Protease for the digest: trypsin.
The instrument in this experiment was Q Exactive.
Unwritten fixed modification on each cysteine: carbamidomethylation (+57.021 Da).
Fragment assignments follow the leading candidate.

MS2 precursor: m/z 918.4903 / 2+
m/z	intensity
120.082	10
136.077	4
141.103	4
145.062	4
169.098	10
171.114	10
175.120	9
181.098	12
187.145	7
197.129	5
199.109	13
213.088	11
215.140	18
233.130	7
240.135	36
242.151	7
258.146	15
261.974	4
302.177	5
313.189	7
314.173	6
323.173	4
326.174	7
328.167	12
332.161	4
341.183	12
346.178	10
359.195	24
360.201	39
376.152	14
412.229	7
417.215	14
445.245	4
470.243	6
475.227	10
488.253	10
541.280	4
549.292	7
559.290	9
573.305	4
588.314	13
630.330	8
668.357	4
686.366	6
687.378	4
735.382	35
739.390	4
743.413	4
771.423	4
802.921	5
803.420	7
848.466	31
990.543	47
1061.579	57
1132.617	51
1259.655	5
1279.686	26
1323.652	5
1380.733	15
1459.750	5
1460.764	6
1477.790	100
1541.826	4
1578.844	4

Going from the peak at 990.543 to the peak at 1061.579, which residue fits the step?
Gap 71.036: alanine (A), residue mass 71.037.

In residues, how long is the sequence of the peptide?
A total of 18 residues.

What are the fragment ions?
y1	175.120
y3	360.201
y4	475.227
y5	588.314
y6	735.382
y7	848.466
y9	990.543
y10	1061.579
y11	1132.617
y12	1279.686
y13	1380.733
y14	1477.790
y15	1578.844
b2	145.062
b3	258.146
b4	359.195
y14-NH3	1460.764
b3-H2O	240.135
b4-H2O	341.183
TP-CO internal	171.114
TP-H2O internal	181.098
LT-CO internal	187.145
LT-H2O internal	197.129
TP internal	199.109
LT internal	215.140
PTF-H2O internal	328.167
PTF internal	346.178
PTFA internal	417.215
PTFAA internal	488.253
PTFAAA internal	559.290
F immonium	120.082

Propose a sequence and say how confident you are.
1. GSLTPTFAAAALFIDNAR | near certain, 99%

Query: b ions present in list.
b2, b3 and b4.

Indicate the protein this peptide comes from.
Glucose-6-phosphate 1-dehydrogenase 2, chloroplastic (G6PD2, Q9FY99), residues 412 to 429 (shared; other genes: 3).

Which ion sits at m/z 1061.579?
m/z: 1061.579 | Ion: y10 | Description: the last 10 residues (AAALFIDNAR), charge 1+